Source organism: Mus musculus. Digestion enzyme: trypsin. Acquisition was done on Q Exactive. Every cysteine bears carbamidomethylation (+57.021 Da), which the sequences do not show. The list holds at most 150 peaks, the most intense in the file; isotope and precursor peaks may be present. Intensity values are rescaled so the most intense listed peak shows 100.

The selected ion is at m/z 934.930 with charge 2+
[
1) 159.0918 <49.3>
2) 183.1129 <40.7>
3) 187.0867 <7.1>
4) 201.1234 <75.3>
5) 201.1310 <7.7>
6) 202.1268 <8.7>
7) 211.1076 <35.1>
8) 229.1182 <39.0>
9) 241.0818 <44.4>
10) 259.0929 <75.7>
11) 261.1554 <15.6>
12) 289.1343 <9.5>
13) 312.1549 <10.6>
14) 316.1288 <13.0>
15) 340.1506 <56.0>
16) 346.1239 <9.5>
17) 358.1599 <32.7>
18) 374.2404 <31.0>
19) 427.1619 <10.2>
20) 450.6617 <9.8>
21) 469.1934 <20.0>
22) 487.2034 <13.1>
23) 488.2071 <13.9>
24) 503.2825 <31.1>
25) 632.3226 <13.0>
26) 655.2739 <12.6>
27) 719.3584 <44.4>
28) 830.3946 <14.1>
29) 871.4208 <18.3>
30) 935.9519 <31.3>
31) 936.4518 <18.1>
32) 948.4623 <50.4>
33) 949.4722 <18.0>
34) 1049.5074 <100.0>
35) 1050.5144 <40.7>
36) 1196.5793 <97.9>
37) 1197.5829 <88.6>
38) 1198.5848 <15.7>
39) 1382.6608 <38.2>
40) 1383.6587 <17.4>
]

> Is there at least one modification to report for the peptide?
Negative.

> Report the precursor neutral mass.
1867.845 Da, calculated as (m/z − 1.00728) × 2.

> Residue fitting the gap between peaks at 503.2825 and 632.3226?
Between the peaks lies a gap of 129.0401, matching glutamate (E), for which the residue mass is 129.0426.

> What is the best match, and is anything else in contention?
EVEEWFTTQSEELNK
Est. probability: 0.99
Close rivals: n/a

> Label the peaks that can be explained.
1049.5074 y(9), 1196.5793 y(10), 1197.5829 y(10) 13C, 259.0929 int. EE, 201.1234 a(2), 340.1506 b(3)-18, 948.4623 y(8), 159.0918 W immonium, 241.0818 int. EE-18, 719.3584 y(6), 1050.5144 y(9) 13C, 229.1182 b(2), 1382.6608 y(11), 211.1076 b(2)-18, 358.1599 b(3), 503.2825 y(4), 374.2404 y(3), 469.1934 b(4)-18, 949.4722 y(8) 13C, 1383.6587 y(11) 13C, 1198.5848 y(10) 13C2, 261.1554 y(2), 830.3946 y(7)-17, 487.2034 b(4), 316.1288 int. EW, 632.3226 y(5), 655.2739 b(5)-18, 346.1239 int. SEE, 202.1268 a(2) 13C

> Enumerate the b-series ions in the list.
b2, b3 and b4.

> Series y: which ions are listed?
y2, y3, y4, y5, y6, y8, y9, y10 and y11.

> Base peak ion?
m/z 1049.5074 is due to y(9), that is, the last 9 residues (TTQSEELNK), charge 1+.